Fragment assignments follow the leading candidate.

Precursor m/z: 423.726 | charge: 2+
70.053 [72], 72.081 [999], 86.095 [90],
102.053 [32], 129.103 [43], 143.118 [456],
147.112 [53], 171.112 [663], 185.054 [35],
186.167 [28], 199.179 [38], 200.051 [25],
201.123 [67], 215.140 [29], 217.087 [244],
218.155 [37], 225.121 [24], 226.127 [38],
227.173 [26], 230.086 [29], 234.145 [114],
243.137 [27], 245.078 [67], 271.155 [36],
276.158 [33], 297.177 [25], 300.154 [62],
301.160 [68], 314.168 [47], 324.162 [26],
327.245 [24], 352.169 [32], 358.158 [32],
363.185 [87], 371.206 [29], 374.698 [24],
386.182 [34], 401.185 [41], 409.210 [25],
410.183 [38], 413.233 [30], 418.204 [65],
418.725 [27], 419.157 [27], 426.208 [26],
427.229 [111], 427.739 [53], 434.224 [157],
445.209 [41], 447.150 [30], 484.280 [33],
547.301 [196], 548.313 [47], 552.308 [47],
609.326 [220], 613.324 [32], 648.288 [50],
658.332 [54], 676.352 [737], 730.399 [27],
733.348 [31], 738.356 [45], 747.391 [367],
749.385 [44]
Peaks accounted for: imm V = 72.08 | imm L/I = 86.10 | imm E = 102.05 | y1-18 = 129.10 | a2 = 143.12 | y1 = 147.11 | b2 = 171.11 | y2 = 234.15 | b3 = 300.15 | internal-AEL = 314.17 | y3 = 363.19 | b4 = 413.23 | y4 = 434.22 | b5 = 484.28 | y5 = 547.30 | b6 = 613.32 | y6-18 = 658.33 | y6 = 676.35 | y7 = 747.39
Proposed peptide: VAELAESK
Conf.: near certain, 99%
Other possibilities: none close
PTMs: none
Chemical formula: C36H63N9O14
Matched intensity: 66%
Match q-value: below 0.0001
Species: Pseudomonas putida
Residues whose order the peaks leave open: none

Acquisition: The sample was obtained from Pseudomonas putida KT2440. Pseudomonas putida KT2440 was grown on a lignin-derived liquor from sorghum biomass (BCD liquor) and on a model aromatic compound to compare global protein responses. Proteomics of cell pellets was compared across culture conditions and growth times. Sample conditions: strain: KT2440; material: cell pellet; time: 10 hours. Digestion: trypsin. These spectra were measured on 6550 iFunnel Q-TOF LC/MS.